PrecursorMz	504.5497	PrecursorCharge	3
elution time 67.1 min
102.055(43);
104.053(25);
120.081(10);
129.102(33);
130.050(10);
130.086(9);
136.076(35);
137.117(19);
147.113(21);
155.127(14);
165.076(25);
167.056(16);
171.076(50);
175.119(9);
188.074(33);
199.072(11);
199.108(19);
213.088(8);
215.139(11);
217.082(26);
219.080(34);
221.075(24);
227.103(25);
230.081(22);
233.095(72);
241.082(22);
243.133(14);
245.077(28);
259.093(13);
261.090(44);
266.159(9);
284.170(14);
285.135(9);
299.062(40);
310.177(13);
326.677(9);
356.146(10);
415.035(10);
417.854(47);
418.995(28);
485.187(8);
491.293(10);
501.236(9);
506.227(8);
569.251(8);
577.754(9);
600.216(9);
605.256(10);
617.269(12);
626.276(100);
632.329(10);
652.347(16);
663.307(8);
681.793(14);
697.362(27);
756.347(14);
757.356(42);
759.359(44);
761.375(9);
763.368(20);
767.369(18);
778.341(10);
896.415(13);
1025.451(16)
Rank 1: MEPEEEN(+0.98)GREYK
Confidence in the match: firm, 99%
Modified residues: deamidation on N7 | Molecular formula: C62H94N16O26S
Identified fragments:
  102.06 imm E
  104.05 imm M
  129.10 y1-H2O+
  130.09 y1-NH3+
  136.08 imm Y
  147.11 y1+
  233.10 a2+
  261.09 b2+
  310.18 y2+
  326.68 y5++
  356.15 EPE internal
  417.85 y10+++
  485.19 EPEE internal
  577.75 y9++
  600.22 PEEEN(+0.98) internal
  617.27 y10-H2O++
  626.28 y10++
  652.35 y5+
  681.79 y11-H2O++
  767.37 y6+
  896.42 y7+
  1025.45 y8+

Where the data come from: The sample material stems from Homo sapiens. Recorded for this sample: material: FFPE prostate tissue; extract: whole cell protein extract; method: super-SILAC spike-in, SAX fractionation, Q Exactive. Enzymatic digestion was performed using trypsin. Fragmentation type: HCD.